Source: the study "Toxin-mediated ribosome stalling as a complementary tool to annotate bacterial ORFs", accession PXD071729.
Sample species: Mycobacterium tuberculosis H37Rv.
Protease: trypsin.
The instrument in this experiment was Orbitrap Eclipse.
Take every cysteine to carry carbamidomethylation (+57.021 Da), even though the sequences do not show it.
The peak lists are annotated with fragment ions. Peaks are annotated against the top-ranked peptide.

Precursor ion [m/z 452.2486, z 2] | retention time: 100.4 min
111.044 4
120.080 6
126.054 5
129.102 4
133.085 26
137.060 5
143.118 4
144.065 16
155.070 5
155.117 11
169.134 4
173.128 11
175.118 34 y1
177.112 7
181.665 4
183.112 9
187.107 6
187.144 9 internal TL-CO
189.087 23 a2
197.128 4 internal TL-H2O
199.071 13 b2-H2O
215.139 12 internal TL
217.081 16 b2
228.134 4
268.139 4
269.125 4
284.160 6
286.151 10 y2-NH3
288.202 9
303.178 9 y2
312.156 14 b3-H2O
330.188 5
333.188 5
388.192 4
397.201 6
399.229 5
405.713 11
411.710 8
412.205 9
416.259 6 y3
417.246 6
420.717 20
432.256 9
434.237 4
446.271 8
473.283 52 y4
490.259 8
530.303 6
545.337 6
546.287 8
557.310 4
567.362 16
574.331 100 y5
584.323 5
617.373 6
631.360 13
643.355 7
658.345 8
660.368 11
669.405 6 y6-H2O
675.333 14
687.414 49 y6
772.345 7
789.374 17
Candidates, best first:
- DTLTGIQR (confidence 99%)
Mass error: +0.6 ppm
Intensity explained: 48%
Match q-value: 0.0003
Source protein: Branched-chain-amino-acid aminotransferase (ilvE, P9WQ75)
Measured neutral mass: 902.483 Da
Residues whose order the peaks leave open: D1-T2
Probable second peptide in the scan: LNEEELR, 2+, precursor 451.73. Ions: b2 228.134, y2 288.202, y3 417.246, y4 546.287, y5 675.333, y6 789.374